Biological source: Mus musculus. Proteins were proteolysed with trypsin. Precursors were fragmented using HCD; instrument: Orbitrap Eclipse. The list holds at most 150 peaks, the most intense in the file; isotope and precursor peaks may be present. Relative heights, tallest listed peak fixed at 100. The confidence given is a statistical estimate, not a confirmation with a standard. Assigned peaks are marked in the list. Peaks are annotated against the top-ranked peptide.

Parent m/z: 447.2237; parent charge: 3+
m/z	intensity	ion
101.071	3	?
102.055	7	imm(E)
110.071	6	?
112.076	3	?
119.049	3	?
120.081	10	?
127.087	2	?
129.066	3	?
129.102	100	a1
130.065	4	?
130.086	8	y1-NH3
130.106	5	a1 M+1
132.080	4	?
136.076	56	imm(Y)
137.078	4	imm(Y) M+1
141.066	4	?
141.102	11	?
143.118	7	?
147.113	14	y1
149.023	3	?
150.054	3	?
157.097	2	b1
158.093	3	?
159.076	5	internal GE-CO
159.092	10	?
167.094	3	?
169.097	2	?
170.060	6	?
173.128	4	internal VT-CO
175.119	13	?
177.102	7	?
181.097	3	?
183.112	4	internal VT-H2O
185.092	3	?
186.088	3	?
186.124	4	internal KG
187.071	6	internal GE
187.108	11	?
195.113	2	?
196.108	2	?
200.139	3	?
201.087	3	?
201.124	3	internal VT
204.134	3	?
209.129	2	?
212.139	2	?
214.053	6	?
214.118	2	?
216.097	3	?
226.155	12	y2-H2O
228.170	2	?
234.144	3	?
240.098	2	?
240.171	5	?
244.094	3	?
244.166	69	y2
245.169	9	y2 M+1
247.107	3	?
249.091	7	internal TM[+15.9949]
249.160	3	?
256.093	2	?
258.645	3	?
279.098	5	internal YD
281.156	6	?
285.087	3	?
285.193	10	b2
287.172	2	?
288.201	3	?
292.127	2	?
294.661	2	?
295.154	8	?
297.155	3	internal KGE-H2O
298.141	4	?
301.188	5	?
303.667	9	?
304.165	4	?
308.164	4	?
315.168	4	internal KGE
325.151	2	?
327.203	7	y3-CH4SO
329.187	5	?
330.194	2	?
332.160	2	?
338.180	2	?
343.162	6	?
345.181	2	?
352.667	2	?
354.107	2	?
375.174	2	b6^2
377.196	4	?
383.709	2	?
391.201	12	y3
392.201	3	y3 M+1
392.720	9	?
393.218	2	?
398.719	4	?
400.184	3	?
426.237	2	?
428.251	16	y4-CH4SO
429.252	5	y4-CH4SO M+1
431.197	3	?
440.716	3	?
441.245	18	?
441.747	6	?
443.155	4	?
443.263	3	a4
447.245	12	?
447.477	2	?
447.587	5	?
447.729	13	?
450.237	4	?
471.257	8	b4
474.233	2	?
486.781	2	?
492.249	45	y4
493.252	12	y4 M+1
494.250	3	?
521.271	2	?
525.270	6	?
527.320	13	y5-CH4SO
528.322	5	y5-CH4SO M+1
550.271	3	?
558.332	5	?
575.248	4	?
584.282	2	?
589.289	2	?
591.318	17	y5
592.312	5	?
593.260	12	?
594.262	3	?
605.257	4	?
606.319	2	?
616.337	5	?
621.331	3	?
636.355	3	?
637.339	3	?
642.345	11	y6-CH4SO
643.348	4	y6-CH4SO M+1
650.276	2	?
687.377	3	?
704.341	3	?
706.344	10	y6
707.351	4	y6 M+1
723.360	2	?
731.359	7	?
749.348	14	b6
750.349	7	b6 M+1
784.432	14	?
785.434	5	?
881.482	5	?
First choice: [+57.0215]-VKGEYDVTM[+15.9949]PK 0.80
Precursor neutral mass: 1338.649 Da